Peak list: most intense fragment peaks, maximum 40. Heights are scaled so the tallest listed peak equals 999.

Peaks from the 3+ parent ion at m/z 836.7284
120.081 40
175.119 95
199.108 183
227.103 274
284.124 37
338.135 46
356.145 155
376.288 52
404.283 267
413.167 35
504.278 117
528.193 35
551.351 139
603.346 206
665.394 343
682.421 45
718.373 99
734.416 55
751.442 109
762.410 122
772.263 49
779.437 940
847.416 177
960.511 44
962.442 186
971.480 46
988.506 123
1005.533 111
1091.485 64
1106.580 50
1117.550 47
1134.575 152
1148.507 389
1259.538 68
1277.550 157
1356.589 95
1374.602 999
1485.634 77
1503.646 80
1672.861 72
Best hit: [TMTpro]-VFNNPEEPEGEDEDVSLER
P(correct): 99%
Theoretical neutral mass: 2507.1624 Da; Mass error: +0.4 ppm; Share of listed intensity explained: 95%; Cleavages seen: 15 of 18; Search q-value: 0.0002
Labelled peaks: 120.081 [immonium F], 175.119 [y1], 199.108 [internal PE-CO], 227.103 [internal PE], 284.124 [internal PEG], 338.135 [internal PEE-H2O], 356.145 [internal PEE], 376.288 [a1], 404.283 [b1], 413.167 [internal EPEG], 504.278 [y4], 528.193 [internal PEGED], 551.351 [b2], 603.346 [y5], 665.394 [b3], 718.373 [y6], 751.442 [a4], 762.410 [b4-NH3], 779.437 [b4], 847.416 [y7], 962.442 [y8], 988.506 [b6-NH3], 1005.533 [b6], 1091.485 [y9], 1106.580 [a7], 1117.550 [b7-NH3], 1134.575 [b7], 1148.507 [y10], 1259.538 [y11-H2O], 1277.550 [y11], 1356.589 [y12-H2O], 1374.602 [y12], 1485.634 [y13-H2O], 1503.646 [y13]

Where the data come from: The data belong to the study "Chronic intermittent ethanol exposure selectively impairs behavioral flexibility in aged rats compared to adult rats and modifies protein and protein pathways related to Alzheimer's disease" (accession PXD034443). Sampled organism(s): Rattus norvegicus. The sample: material: hippocampus; time: aged (70 weeks old at start); tmt mix: ethanol gavage and water gavage rats; fraction: 8. The digesting enzyme was trypsin. Instrument: Q Exactive HF.